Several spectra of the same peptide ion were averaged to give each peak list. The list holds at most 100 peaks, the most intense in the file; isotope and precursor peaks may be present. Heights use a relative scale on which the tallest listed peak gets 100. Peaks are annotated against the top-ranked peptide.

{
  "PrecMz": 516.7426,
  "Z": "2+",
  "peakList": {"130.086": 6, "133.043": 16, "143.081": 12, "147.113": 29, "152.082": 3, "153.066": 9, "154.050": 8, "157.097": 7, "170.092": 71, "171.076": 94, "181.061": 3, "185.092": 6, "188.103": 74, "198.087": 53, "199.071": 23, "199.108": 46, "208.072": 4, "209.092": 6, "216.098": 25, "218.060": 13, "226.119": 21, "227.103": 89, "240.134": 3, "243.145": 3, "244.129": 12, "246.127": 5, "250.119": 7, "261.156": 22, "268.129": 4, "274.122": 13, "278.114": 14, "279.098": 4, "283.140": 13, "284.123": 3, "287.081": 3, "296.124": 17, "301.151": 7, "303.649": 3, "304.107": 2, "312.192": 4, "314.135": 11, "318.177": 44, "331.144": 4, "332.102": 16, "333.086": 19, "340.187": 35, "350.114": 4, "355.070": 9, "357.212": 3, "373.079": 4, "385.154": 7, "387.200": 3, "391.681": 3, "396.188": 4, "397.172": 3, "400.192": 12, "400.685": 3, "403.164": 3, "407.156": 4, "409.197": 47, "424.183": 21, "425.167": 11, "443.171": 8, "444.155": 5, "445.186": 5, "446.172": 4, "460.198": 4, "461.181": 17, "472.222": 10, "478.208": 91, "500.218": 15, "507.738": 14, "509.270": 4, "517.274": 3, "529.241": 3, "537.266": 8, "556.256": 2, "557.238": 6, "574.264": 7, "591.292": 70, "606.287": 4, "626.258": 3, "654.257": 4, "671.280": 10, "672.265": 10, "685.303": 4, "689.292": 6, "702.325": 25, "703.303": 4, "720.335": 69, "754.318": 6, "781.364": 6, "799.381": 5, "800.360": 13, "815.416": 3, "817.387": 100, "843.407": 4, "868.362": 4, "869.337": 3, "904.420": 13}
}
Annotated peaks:
mz,ion
130.09,y1-NH3
133.04,C(cam) immonium
147.11,y1
157.10,int SP-CO
185.09,int SP
188.10,a2
198.09,b2-H2O
199.07,b2-NH3
199.11,int PE-CO
209.09,int PE-H2O
216.10,b2
218.06,int C(+57.02)G
227.10,int PE
243.15,y2-H2O
244.13,y2-NH3
246.13,int LC(+57.02)-CO
261.16,y2
274.12,int LC(+57.02)
296.12,b3-NH3
301.15,y3-NH3
314.14,int SPE
318.18,y3
331.14,int LC(+57.02)G
332.10,int C(+57.02)GN
340.19,int PEL
385.15,int ELC(+57.02)-H2O
400.19,y7-H2O++
400.69,y7-NH3++
403.16,int ELC(+57.02)
409.20,y7++
424.18,b4-H2O
425.17,b4-NH3
445.19,int LC(+57.02)GN
460.20,y4-H2O
461.18,y4-NH3
478.21,y4
500.22,int PELC(+57.02)
507.74,precursor-H2O++
537.27,b5-H2O
557.24,int PELC(+57.02)G
574.26,y5-NH3
591.29,y5
671.28,int PELC(+57.02)GN
702.33,y6-H2O
703.30,y6-NH3
720.34,y6
754.32,b7-H2O
799.38,y7-H2O
800.36,y7-NH3
817.39,y7
868.36,b8-H2O
904.42,y8
Suggested sequence: QSPELC(+57.02)GNK (0.99)
Mods: carbamidomethylation on C6 | Formula: C41H69N13O16S | Theoretical neutral mass: 1031.4706 Da | From protein: Pregnancy zone protein (Pzp, Q61838) | Organism: Mus musculus

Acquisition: Biological source: Mus musculus. The method of fragmentation was HCD.